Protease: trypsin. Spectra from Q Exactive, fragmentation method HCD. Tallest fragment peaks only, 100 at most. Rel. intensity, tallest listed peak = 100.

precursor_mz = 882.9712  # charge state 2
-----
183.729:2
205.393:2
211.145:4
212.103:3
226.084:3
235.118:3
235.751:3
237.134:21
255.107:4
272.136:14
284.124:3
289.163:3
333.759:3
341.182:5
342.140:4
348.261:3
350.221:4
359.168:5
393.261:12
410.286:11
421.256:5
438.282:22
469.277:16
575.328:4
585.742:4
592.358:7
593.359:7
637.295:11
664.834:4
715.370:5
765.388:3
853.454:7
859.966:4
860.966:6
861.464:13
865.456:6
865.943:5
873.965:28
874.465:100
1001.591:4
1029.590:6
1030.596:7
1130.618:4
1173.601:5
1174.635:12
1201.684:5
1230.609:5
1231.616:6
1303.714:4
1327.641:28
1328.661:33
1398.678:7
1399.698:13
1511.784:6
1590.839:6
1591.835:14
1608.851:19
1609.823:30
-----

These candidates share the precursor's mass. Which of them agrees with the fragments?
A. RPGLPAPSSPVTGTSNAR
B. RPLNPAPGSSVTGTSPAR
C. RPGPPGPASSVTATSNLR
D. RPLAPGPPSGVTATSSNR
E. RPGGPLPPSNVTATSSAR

D, RPLAPGPPSGVTATSSNR.

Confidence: 99%
Assignments: {"internal PL": 211.145, "b2-NH3": 237.134, "y2-NH3": 272.136, "y2": 289.163, "internal PSGV": 341.182, "b3-NH3": 350.221, "y3-NH3": 359.168, "a4": 410.286, "b4-NH3": 421.256, "b4": 438.282, "b6-NH3": 575.328, "b6": 592.358, "precursor-H2O++": 873.965, "precursor-NH3++": 874.465, "a11": 1001.591, "b11": 1029.590, "b11 iso1": 1030.596, "b12": 1130.618, "y12": 1173.601, "b13": 1201.684, "y13": 1230.609, "y13 iso1": 1231.616, "y14": 1327.641, "y15": 1398.678, "y16": 1511.784, "b17": 1590.839, "y17-NH3": 1591.835, "y17": 1608.851}